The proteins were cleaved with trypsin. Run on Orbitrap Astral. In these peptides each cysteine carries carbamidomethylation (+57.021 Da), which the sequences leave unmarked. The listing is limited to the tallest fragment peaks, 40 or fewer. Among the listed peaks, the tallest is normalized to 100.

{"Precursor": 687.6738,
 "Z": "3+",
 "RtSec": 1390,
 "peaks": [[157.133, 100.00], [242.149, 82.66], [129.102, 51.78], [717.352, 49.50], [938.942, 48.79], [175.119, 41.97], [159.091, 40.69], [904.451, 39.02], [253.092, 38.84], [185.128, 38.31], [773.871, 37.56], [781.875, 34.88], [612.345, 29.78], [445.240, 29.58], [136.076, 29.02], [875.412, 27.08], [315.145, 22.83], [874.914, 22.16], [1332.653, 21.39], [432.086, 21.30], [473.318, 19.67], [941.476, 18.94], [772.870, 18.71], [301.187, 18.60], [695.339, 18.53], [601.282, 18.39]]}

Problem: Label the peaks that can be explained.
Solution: 175.119 [y1], 473.318 [y4], 941.476 [y8], 1332.653 [y11], 717.352 [y12(2+)], 781.875 [y13(2+)], 874.914 [y14(2+)], 938.942 [y16(2+)], 185.128 [b2], 242.149 [b3], 601.282 [y10-18(2+)], 772.870 [y13-18(2+)], 157.133 [a2], 315.145 [GAW internal], 136.076 [imm. Y], 159.091 [imm. W], 875.412 [y14(2+) isotope]

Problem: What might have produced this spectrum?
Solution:
1. ALGAWETIDYSHEDVAKR (prob. 0.99)